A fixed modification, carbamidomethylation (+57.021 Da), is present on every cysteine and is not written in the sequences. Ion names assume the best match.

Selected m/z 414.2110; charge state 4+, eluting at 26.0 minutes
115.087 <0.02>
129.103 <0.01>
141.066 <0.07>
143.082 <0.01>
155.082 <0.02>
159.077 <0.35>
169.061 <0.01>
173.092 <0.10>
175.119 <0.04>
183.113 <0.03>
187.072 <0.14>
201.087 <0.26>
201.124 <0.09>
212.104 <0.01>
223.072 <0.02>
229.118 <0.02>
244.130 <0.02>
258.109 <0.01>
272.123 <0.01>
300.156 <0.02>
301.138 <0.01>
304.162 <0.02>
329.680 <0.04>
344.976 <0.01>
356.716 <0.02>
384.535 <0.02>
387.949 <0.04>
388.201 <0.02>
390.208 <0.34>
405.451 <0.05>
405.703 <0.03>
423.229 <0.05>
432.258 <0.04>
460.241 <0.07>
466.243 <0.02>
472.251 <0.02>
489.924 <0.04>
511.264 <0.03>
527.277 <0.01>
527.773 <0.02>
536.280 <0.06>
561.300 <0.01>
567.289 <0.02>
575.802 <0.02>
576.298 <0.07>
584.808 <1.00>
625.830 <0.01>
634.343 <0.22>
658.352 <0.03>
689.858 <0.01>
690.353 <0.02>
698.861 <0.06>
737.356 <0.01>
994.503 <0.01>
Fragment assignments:
m/z 175.119: y1
m/z 304.162: y2
m/z 432.258: y3
m/z 561.300: y4
m/z 658.352: y5
m/z 329.680: y5²⁺
m/z 472.251: y7²⁺
m/z 536.280: y8²⁺
m/z 584.808: y9²⁺
m/z 390.208: y9³⁺
m/z 634.343: y10²⁺
m/z 423.229: y10³⁺
m/z 698.861: y11²⁺
m/z 466.243: y11³⁺
m/z 489.924: y12³⁺
m/z 187.072: b2
m/z 258.109: b3
m/z 527.277: y8-H2O²⁺
m/z 527.773: y8-NH3²⁺
m/z 575.802: y9-H2O²⁺
m/z 576.298: y9-NH3²⁺
m/z 625.830: y10-NH3²⁺
m/z 689.858: y11-H2O²⁺
m/z 690.353: y11-NH3²⁺
m/z 169.061: b2-H2O
m/z 159.077: a2
m/z 115.087: int AA-CO
m/z 143.082: int AA
m/z 173.092: int AE-CO
m/z 201.087: int AE
m/z 201.124: int EV-CO
m/z 229.118: int EV
m/z 272.123: int AAE
m/z 300.156: int AEV
m/z 511.264: int PQRE
m/z 737.356: int PQREPE
ID: DAAEVPQREPEKER, probability 99%
Elemental formula: C68H112N22O26 | Intensity explained: 87% | Bond coverage: 11 of 13 | Neutral mass: 1652.815 Da | Order taken from the database: D1-A2, R8-E9

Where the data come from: Sampled organism(s): Homo sapiens. Fragmentation | HCD.